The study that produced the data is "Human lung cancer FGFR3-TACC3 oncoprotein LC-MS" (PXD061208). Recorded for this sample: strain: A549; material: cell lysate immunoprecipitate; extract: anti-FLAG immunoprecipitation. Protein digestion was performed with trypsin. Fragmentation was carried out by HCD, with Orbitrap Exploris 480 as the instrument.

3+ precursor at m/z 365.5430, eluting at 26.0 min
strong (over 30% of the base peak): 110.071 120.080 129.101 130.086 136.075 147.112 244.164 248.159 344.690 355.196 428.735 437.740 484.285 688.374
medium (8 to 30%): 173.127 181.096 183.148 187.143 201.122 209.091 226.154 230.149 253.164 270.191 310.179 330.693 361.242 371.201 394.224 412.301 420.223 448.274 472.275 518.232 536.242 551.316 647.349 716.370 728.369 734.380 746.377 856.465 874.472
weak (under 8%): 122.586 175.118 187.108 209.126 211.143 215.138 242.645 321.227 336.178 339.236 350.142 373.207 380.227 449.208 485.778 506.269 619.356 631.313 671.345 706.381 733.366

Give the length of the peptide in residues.
Its length is 9 residues.

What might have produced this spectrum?
  IRVDYSITK, confident

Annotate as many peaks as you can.
136.075 = imm Y | 129.101 = y(1)-H2O | 484.285 = b(4) | 147.112 = y(1) | 248.159 = y(2) | 130.086 = y(1)-NH3 | 253.164 = b(2)-NH3 | 448.274 = y(4) | 647.349 = b(5) | 361.242 = y(3) | 230.149 = y(2)-H2O | 270.191 = b(2) | 371.201 = internal RVD | 734.380 = b(6) | 716.370 = b(6)-H2O | 242.645 = b(4)^2 | 706.381 = a(6) | 619.356 = a(5)

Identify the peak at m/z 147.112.
What appears at m/z 147.112 is y(1), namely the last residue (K), charge 1+.

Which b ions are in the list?
b2, b4, b5 and b6.

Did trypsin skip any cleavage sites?
1 left uncut: after R2.

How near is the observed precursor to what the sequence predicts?
Compared with the calculated m/z (365.5450), the error amounts to -5.5 ppm.